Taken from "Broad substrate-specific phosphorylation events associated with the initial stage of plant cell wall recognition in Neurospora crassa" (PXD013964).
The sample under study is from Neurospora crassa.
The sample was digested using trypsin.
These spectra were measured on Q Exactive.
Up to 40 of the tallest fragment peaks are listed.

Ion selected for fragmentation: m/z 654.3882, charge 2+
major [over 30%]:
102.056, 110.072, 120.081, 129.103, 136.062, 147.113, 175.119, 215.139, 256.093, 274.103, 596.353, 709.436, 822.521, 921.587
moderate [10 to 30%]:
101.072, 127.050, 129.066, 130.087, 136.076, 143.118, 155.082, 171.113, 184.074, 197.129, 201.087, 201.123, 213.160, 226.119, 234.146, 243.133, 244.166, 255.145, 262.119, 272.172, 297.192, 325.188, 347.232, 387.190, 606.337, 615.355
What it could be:
1. GSEIVLIPAGVPR [very high]
Elemental formula: C59H102N16O17 | Precursor error: +0.7 ppm | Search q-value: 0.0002 | Protein's organism: Neurospora crassa | Precursor neutral mass: 1306.762 Da | Order taken from the database: G1-E3, P8-V11
Peak labels:
  596.35 y6
  822.52 y8
  175.12 y1
  256.09 b3-H2O
  274.10 b3
  102.06 Imm-E
  921.59 y9
  709.44 y7
  255.15 y2-NH3
  272.17 y2
  387.19 b4
  127.05 b2-H2O
  325.19 internal PAGV
  226.12 internal PAG